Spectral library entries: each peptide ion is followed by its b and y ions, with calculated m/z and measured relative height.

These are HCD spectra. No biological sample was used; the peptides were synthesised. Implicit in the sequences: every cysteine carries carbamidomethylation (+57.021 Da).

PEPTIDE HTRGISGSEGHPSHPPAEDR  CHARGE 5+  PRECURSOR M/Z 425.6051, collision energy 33
175.12 = 22 y1
290.15 = 12 y2
294.14 = 38 y5^2+
335.83 = 7 y9^3+
342.67 = 97 y6^2+
355.19 = 5 b7^2+
398.71 = 12 b8^2+
411.20 = 15 y7^2+
419.19 = 7 y3
435.21 = 12 b13^3+
454.71 = 8 y8^2+
463.23 = 23 b9^2+
480.90 = 6 b14^3+
490.23 = 29 y4
491.74 = 48 b10^2+
503.24 = 29 y9^2+
560.27 = 30 b11^2+
587.28 = 100 y5
652.31 = 11 b13^2+
684.33 = 67 y6
982.47 = 16 b10

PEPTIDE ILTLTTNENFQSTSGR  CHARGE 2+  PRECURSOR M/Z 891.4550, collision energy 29
175.12 = 8 y1
227.18 = 48 b2
232.14 = 10 y2
319.17 = 16 y3
328.22 = 47 b3
420.22 = 15 y4
441.31 = 4 b4
507.25 = 32 y5
542.35 = 5 b5
570.26 = 2 y10^2+
635.31 = 24 y6
671.31 = 14 y12^2+
727.85 = 2 y13^2+
778.37 = 6 y14^2+
782.38 = 25 y7
896.42 = 44 y8
1025.46 = 31 y9
1139.51 = 61 y10
1240.56 = 74 y11
1341.60 = 100 y12
1454.69 = 22 y13
1555.73 = 29 y14

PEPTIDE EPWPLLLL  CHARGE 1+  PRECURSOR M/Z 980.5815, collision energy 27
227.10 = 2 b2
358.27 = 4 y3
413.18 = 11 b3
510.23 = 6 b4
568.41 = 100 y5
623.32 = 11 b5
736.40 = 49 b6
754.49 = 32 y6
849.49 = 39 b7
851.54 = 4 y7